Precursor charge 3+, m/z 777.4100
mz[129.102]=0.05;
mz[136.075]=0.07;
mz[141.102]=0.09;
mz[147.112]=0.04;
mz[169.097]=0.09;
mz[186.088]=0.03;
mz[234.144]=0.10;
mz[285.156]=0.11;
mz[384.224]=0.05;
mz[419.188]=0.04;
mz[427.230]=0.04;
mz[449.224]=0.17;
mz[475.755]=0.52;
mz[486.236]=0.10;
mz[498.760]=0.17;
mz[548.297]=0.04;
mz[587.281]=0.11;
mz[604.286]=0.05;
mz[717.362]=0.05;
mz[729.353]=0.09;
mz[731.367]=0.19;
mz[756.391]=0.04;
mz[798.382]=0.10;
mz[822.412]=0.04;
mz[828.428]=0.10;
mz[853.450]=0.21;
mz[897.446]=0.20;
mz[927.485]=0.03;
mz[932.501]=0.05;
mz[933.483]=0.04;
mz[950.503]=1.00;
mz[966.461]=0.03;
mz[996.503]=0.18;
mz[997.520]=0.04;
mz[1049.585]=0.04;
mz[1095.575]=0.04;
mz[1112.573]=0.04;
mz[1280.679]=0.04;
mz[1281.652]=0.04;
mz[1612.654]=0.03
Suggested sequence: PAPGYTPNVVVGQ[+0.9840]VPPGTNHISK (confidence 0.60); alternatively PAPGYTPNVVVGQVPPGTNHISK selected as M+1 (confidence 0.40)
Either deamidation, or the instrument picked a heavier isotope.
Protein: E3 ubiquitin-protein ligase TRIM33 (TRIM33, Q9UPN9) | Precursor neutral mass: 2329.208 Da
Ions assigned (top candidate):
| m/z | ion |
|---|---|
| 129.102 | y1-H2O |
| 136.075 | immonium Y |
| 141.102 | a2 |
| 147.112 | y1 |
| 169.097 | b2 |
| 234.144 | y2 |
| 419.188 | int. PGYT |
| 427.230 | y8 2+ |
| 475.755 | y9 2+ |
| 486.236 | b5 |
| 587.281 | b6 |
| 604.286 | int. PPGTNH |
| 756.391 | y7 |
| 798.382 | b8 |
| 853.450 | y8 |
| 897.446 | b9 |
| 932.501 | y9-H2O |
| 933.483 | y9-NH3 |
| 950.503 | y9 |
| 996.503 | b10 |
| 1049.585 | y10 |
| 1095.575 | b11 |
| 1281.652 | b13 |

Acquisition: The sample originates from Homo sapiens. The protease here was trypsin. Precursor fragmentation: HCD.